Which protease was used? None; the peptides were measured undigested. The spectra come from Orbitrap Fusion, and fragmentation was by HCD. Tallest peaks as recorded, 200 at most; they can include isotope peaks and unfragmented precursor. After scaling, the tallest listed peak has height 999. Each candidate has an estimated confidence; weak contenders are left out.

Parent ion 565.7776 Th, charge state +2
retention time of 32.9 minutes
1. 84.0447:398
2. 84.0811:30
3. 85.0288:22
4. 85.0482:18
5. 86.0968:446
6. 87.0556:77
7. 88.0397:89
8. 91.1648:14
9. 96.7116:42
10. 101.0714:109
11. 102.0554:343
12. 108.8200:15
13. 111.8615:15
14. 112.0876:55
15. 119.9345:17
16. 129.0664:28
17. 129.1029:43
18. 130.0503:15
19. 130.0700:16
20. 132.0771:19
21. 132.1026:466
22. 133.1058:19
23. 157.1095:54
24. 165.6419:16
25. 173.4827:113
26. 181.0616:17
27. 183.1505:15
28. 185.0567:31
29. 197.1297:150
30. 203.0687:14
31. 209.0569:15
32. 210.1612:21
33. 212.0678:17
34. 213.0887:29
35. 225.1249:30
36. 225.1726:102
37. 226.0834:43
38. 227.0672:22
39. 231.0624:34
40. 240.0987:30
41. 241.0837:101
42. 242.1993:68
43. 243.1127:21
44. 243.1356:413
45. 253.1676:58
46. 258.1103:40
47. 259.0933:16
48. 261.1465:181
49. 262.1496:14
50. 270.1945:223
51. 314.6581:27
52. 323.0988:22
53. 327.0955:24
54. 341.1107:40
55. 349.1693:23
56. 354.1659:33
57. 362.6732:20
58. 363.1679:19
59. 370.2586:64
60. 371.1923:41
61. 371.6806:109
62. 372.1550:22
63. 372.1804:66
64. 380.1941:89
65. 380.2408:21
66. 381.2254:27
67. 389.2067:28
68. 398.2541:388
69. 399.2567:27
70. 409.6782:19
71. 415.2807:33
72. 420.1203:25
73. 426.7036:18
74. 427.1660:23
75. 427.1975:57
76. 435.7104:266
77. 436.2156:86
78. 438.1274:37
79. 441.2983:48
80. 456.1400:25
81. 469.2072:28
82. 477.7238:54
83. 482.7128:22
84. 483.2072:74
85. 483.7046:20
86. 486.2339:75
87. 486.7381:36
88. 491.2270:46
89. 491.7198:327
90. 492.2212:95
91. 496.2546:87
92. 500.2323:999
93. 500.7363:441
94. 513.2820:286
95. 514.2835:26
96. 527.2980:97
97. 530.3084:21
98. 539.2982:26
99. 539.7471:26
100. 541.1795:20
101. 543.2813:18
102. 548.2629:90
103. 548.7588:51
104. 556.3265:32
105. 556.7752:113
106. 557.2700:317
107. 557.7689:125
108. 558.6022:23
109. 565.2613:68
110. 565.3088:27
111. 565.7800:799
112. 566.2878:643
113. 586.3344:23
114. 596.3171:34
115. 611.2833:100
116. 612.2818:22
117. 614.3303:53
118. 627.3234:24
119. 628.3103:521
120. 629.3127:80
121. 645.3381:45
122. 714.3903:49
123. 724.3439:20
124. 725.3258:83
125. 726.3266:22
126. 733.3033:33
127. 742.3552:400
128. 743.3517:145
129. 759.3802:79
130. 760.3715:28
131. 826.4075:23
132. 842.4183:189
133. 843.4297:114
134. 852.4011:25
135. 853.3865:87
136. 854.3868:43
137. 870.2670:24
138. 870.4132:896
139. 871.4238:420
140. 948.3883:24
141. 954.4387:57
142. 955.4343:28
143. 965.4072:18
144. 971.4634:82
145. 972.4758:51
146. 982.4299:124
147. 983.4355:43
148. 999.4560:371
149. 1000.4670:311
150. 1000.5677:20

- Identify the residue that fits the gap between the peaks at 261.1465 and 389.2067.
  A difference of 128.0602 is observed; it matches glutamine (Q), residue mass 128.0586.

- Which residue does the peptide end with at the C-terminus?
  L/I (leucine or isoleucine).

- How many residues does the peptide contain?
  Its length is 9 residues.

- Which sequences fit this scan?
  1. RLQDDNQEL [99%]

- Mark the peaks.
  y1 = 132.1026, y2 = 261.1465, y3 = 389.2067, y6 = 733.3033, b2 = 270.1945, b3 = 398.2541, b4 = 513.2820, b5 = 628.3103, b5^2+ = 314.6581, b6 = 742.3552, b6^2+ = 371.6806, b7 = 870.4132, b7^2+ = 435.7104, b8 = 999.4560, b8^2+ = 500.2323, y2-H2O = 243.1356, y3-H2O = 371.1923, b2-NH3 = 253.1676, b3-H2O = 380.2408, b3-NH3 = 381.2254, b4-NH3 = 496.2546, b5-NH3 = 611.2833, b6-H2O = 724.3439, b6-NH3 = 725.3258, b6-H2O^2+ = 362.6732, b6-NH3^2+ = 363.1679, b7-H2O = 852.4011, b7-NH3 = 853.3865, b7-H2O^2+ = 426.7036, b7-NH3^2+ = 427.1975, b8-NH3 = 982.4299, b8-H2O^2+ = 491.2270, b8-NH3^2+ = 491.7198, a2 = 242.1993, a3 = 370.2586, a7 = 842.4183, a8 = 971.4634, prec-H2O^2+ = 556.7752, prec-NH3^2+ = 557.2700, prec^2+ = 565.7800, DD-CO internal = 203.0687, DD internal = 231.0624, QE-H2O internal = 240.0987, NQ internal = 243.1127, QE internal = 258.1103, NQE internal = 372.1550, imm. E-H2O = 84.0447, imm. L/I = 86.0968, imm. N = 87.0556, imm. D = 88.0397, imm. Q = 101.0714, imm. E = 102.0554, imm. R-NH3 = 112.0876, imm. E-H2O 13C = 85.0482, y1 13C = 133.1058, y2 13C = 262.1496, b6^2+ 13C = 372.1804, b3 13C = 399.2567, b7^2+ 13C = 436.2156, b8-NH3^2+ 13C = 492.2212, b8^2+ 13C = 500.7363, b4 13C = 514.2835, prec-NH3^2+ 13C = 557.7689, b5-NH3 13C = 612.2818, b5 13C = 629.3127, b6-NH3 13C = 726.3266, b6 13C = 743.3517, b7-NH3 13C = 854.3868, b7 13C = 871.4238, b8-NH3 13C = 983.4355, b8 13C = 1000.4670

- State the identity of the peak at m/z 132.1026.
  m/z 132.1026: y1, the last residue (L), charge 1+.

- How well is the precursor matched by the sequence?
  The error is +3.8 ppm relative to the theoretical m/z of 565.7755.